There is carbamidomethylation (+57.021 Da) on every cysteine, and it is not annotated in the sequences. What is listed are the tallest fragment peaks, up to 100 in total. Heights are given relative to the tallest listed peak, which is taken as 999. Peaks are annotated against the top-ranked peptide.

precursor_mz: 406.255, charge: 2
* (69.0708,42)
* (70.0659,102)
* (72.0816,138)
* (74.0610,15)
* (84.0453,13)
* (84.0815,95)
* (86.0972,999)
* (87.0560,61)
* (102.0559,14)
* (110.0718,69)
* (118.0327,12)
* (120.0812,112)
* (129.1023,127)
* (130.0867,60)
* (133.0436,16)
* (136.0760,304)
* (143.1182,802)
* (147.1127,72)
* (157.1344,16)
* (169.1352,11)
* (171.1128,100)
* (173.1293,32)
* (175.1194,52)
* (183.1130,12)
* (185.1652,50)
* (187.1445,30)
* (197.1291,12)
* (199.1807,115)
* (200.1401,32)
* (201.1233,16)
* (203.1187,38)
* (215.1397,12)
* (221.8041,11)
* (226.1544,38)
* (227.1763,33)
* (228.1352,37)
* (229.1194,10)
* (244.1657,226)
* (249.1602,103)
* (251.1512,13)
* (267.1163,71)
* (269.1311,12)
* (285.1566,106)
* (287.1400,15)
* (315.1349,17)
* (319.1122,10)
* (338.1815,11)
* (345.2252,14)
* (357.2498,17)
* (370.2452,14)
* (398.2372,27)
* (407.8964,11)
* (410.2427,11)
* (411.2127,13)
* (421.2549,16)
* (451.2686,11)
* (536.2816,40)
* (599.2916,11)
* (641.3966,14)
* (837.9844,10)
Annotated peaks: 147.11: y1 +K; 244.17: y2 +P; 357.25: y3 +L; 641.40: y6 +GLN; 171.11: b2 +GL; 228.14: b3 +G; 129.10: y1-H2O; 130.09: y1-NH3; 226.15: y2-H2O; 143.12: a2; 200.14: a3; 285.16: GLN internal; 398.24: LGLN internal; 70.07: imm P; 84.08: imm K-NH3; 86.10: imm L/I; 87.06: imm N
Best candidate: GLGLNLPK
Confidence in the match: probable, 95%
Modifications: none
Intensity explained: 65%
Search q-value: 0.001
Residues the ladder does not order: G1-L2, L4-N5

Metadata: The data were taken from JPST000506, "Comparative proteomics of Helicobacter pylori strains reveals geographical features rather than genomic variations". The digest was prepared with trypsin.